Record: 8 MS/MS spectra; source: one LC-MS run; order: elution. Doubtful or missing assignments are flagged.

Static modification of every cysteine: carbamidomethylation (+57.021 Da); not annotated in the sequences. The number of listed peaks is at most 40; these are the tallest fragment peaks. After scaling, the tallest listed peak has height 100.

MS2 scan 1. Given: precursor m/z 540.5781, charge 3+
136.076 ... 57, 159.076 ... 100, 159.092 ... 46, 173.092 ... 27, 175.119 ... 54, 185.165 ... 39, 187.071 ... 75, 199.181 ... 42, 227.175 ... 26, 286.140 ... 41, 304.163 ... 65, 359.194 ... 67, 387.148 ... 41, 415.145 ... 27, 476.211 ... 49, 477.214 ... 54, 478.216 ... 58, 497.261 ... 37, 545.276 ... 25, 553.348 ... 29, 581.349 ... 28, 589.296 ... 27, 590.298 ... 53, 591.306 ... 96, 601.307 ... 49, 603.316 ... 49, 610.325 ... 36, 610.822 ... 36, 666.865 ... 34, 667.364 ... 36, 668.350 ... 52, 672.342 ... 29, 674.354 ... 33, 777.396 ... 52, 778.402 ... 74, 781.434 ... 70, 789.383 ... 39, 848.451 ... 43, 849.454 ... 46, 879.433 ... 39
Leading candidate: MHSLMAEM(ox)ASTTHR with an M+1 precursor - 0.25 / M(ox)HSLMAEMASTTHR with an M+1 precursor - 0.20 / MHSLM(ox)AEMASTTHR with an M+1 precursor - 0.10
Fragment annotation for the leading candidate: 175.119 (y1), 601.307 (y5), 672.342 (y6)

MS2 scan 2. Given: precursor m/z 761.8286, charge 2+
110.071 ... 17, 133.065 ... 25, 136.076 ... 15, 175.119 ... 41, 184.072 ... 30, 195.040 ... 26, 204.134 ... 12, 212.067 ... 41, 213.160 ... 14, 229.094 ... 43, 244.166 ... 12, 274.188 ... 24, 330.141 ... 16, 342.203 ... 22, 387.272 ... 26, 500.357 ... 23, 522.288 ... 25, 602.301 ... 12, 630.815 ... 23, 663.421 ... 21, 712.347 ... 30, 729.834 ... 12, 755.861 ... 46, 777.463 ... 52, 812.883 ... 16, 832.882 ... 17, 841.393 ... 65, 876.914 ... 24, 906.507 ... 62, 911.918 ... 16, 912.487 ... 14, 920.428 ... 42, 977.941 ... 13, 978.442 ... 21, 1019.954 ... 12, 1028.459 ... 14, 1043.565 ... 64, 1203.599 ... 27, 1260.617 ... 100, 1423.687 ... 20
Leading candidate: unidentified

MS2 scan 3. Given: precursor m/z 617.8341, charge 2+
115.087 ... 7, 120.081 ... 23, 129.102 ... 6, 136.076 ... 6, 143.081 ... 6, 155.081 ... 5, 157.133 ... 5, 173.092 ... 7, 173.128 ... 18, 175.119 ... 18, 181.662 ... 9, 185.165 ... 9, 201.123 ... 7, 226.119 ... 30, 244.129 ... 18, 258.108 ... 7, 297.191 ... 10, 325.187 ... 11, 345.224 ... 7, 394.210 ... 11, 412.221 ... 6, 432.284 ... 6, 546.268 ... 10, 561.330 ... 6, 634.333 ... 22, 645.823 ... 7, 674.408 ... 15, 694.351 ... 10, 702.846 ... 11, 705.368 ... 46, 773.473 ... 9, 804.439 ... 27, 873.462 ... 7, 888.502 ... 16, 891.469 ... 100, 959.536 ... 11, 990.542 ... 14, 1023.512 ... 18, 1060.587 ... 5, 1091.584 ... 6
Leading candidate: SSTADVIETLAK - 0.90
Bonds covered: 7 of 11
Fragment annotation: 432.284 (y4), 561.330 (y5), 674.408 (y6), 773.473 (y7), 888.502 (y8), 959.536 (y9), 1060.587 (y10), 129.102 (y1-H2O), 201.123 (y2-NH3), 258.108 (b3-H2O)

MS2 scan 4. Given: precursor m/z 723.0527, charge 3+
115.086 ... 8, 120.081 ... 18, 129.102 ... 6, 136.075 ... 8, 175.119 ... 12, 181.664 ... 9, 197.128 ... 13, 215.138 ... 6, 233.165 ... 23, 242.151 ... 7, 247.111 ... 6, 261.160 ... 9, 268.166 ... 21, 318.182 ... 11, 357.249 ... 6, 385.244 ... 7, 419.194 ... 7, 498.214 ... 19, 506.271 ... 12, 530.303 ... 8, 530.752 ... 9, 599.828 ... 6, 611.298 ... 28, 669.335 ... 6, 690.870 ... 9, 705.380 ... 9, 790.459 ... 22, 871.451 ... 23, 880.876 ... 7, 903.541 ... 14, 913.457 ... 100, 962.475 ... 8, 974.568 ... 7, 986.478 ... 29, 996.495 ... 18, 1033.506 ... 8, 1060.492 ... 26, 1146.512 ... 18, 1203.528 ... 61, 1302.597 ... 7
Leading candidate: KM(ox)TGALNNSGTTAIFINQLR with an M+1 precursor - 0.90
Bonds covered: 5 of 19
Fragment annotation: 175.119 (y1), 530.303 (y4), 790.459 (y6), 903.541 (y7), 974.568 (y8), 120.081 (imm(F))

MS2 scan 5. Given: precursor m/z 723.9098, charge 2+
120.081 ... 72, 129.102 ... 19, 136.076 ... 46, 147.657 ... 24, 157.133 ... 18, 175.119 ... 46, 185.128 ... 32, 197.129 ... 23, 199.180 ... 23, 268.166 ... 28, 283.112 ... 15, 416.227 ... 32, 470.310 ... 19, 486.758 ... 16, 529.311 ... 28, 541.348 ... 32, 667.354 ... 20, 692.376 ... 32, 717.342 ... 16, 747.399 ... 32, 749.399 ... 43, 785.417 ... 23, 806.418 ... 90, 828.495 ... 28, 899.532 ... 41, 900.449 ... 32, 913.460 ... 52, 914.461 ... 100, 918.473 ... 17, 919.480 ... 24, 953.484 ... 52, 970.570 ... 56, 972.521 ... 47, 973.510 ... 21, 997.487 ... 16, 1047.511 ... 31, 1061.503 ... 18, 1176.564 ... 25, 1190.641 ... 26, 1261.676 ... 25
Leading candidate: LAAGYAANLVVLDR with an M+1 precursor - 0.90
Bonds covered: 6 of 13
Fragment annotation: 175.119 (y1), 828.495 (y7), 899.532 (y8), 970.570 (y9), 1190.641 (y11), 1261.676 (y12), 185.128 (b2), 157.133 (a2), 136.076 (imm(Y))

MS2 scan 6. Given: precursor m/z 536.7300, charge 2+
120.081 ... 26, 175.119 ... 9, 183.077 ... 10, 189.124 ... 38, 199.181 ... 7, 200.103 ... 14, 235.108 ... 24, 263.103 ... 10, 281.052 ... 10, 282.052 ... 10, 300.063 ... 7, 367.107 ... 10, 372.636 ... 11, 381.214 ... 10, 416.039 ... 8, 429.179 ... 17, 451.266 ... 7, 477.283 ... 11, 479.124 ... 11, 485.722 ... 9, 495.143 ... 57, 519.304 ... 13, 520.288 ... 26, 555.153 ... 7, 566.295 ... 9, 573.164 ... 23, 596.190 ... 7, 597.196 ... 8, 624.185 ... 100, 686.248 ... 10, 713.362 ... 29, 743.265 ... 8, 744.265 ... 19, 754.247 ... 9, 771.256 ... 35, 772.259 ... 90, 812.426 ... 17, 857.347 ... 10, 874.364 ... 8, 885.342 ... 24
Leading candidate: AQLEEFIIG with an iron(III) ion in place of three protons (+52.911 Da) (unlocalised) - 0.90
Fragment annotation: 189.124 (y2), 200.103 (b2), 495.143 (b4), 624.185 (b5), 771.256 (b6), 183.077 (b2-NH3), 596.190 (a5), 120.081 (imm(F))

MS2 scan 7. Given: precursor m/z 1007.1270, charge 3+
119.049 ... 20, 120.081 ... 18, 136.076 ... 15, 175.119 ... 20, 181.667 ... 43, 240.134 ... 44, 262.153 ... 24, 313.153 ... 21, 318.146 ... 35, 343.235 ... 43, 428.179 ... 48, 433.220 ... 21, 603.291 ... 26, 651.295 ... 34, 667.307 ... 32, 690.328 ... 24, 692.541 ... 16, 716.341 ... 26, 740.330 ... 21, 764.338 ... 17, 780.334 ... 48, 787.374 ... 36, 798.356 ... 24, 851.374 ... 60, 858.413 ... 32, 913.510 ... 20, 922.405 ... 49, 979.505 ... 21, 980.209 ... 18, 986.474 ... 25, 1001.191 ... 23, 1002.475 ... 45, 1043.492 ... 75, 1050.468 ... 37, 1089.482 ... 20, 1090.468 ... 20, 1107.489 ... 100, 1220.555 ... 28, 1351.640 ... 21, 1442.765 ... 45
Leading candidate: VW(diox)VWSPTNPGASDPAAMIGQAAEAM(ox)GNSR - 0.85
Bonds covered: 15 of 28
Fragment annotation: 175.119 (y1), 262.153 (y2), 433.220 (y4), 651.295 (y6), 780.334 (y7), 851.374 (y8), 922.405 (y9), 1050.468 (y10), 1107.489 (y11), 1220.555 (y12), 1351.640 (y27 2+), 318.146 (b2), 603.291 (b4), 690.328 (b5), 787.374 (b6), 1002.475 (b8), 858.413 (y9-CH4SO), 986.474 (y10-CH4SO), 1043.492 (y11-CH4SO), 1089.482 (y11-H2O), 1090.468 (y11-NH3), 667.307 (y13-H2O 2+), 240.134 (internal PAA), 313.153 (internal PTN), 428.179 (internal PGASD)

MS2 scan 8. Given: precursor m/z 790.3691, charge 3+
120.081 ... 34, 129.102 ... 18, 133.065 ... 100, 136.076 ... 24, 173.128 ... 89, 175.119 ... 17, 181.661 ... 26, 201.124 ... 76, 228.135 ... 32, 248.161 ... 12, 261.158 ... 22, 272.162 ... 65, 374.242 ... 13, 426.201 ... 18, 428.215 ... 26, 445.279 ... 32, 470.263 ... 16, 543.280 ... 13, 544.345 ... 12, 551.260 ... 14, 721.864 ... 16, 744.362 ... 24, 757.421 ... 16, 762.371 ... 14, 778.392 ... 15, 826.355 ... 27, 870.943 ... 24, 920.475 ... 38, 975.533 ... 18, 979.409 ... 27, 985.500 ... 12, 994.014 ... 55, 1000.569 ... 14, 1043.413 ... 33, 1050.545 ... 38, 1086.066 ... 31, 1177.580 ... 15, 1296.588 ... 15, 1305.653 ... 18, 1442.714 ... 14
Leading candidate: LNLEPGM(ox)TLLDIGCGW(diox)GSTMR - 0.35
Fragment annotation: 175.119 (y1), 551.260 (y5), 826.355 (y7), 1043.413 (y9), 228.135 (b2), 470.263 (b4), 985.500 (b9)

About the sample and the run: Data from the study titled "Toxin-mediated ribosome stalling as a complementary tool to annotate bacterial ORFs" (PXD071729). The sample analysed here came from Mycobacterium tuberculosis H37Rv. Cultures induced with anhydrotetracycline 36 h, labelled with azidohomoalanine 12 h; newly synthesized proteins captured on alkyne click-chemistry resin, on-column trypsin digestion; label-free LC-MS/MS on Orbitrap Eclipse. Protease used: trypsin. For these measurements the instrument was Orbitrap Eclipse.